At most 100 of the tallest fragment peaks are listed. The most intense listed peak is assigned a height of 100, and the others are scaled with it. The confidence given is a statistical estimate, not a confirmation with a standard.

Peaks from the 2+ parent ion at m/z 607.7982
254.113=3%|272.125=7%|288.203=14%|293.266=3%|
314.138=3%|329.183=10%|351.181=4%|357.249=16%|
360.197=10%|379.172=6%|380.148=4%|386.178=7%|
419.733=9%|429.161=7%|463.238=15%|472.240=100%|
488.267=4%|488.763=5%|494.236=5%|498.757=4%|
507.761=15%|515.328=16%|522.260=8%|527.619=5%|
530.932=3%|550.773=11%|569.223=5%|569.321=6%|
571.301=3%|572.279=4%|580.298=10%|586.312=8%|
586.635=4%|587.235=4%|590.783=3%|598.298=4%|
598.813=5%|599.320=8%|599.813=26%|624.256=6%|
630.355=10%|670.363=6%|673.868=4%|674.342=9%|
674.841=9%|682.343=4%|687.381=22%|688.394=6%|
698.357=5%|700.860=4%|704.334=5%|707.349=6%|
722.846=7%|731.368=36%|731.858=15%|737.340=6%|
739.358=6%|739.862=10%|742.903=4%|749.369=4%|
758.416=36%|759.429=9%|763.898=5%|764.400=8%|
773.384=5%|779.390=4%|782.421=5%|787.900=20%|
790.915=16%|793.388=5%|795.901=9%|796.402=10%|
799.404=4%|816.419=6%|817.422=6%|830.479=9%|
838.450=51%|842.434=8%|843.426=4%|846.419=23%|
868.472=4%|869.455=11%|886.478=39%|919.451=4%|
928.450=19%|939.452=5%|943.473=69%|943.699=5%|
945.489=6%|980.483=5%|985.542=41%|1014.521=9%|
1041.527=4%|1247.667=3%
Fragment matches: {"y3+ +PLK": 357.249, "y5+ +SA": 515.328, "y6+ +D": 630.355, "y8+ +DT": 846.419, "y9+ +P": 943.473, "y9++": 472.240, "y10+ +A": 1014.521, "y10++": 507.761, "b3+ +EAA": 272.125, "y9-H2O++": 463.238, "y10-H2O++": 498.757, "b3-H2O+": 254.113, "int PDT": 314.138, "int PDTD": 429.161, "int PDTDSA": 587.235}
Top hit: EAAPDTDSAPLK [firm, 99%]
PTMs: none; Formula: C51H83N13O21; Mass error: -0.7 ppm; Cleavages seen: 6 of 11; Source protein: ATP-dependent chaperone protein ClpB (clpB, Q1D2Z9); Taxon: Myxococcus xanthus; Neutral mass: 1213.582 Da

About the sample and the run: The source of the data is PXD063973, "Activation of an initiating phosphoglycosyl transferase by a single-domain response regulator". This sample is of Myxococcus xanthus DK 1622 origin. Recorded for this sample: strain: DK1622 background; material: cells. Enzyme used for proteolysis: trypsin. Instrument: Orbitrap Exploris 480 (fragmentation by HCD).